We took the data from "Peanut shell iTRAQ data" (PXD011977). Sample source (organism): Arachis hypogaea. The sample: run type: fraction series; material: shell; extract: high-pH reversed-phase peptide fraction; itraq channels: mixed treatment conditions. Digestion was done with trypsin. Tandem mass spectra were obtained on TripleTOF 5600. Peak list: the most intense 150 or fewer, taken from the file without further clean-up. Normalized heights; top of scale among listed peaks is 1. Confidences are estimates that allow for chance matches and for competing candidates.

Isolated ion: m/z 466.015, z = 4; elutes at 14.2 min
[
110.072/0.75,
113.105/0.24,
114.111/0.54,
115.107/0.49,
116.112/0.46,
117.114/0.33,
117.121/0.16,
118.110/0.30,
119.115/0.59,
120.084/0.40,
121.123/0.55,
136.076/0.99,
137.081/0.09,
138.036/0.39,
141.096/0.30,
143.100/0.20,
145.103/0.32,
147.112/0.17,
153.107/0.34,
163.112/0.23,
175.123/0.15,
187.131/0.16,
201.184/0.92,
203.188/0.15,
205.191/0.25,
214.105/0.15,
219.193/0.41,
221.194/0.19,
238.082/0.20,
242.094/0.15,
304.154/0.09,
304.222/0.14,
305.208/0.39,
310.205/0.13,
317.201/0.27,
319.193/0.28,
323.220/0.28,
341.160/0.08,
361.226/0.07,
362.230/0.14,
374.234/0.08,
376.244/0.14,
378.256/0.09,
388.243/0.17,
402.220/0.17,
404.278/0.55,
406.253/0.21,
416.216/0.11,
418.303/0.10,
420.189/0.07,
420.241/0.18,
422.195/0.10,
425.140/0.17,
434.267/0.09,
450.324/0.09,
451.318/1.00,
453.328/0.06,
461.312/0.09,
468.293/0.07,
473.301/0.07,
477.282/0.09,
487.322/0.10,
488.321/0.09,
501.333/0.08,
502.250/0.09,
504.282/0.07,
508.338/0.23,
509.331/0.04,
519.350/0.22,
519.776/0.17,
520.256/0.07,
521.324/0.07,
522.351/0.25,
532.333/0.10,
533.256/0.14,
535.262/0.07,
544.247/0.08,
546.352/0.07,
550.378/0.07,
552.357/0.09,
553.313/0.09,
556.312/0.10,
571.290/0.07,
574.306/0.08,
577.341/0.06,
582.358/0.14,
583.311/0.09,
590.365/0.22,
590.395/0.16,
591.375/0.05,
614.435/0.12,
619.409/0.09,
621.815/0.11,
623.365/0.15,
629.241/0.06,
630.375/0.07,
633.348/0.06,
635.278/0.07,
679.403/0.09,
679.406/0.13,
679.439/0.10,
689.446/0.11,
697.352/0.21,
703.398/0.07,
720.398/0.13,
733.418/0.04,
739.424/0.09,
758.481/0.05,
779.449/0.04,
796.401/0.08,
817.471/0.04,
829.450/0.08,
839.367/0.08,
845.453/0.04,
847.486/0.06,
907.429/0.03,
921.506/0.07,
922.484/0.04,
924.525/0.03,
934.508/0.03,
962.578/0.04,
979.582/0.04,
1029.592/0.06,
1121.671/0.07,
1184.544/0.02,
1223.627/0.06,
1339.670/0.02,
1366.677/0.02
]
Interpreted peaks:
y1 451.318
y2 522.351
y3 619.409
y3^2 310.205
b1 404.278
b2 501.333
b4^2 376.244
b7^2 519.776
b9^2 621.815
b10 1339.670
y6-NH3 921.506
y11-H2O^2 720.398
internal HGDD 425.140
internal PLHGD 520.256
internal PLHGDD 635.278
imm. H 110.072
whole tag 305.208
reporter ion 113.105
reporter ion 114.111
reporter ion 115.107
reporter ion 116.112
reporter ion 117.114
reporter ion 117.121
reporter ion 118.110
reporter ion 119.115
Ranked matches:
- [iTRAQ8plex]-VPLHGDDFGPAK[iTRAQ8plex]	99%
Molecular formula: C71[13C]14H133N21[15N]2O23
Calculated monoisotopic mass: 1860.0355 Da
Bonds covered: 7 of 11
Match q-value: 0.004
Observed mass: 1860.031 Da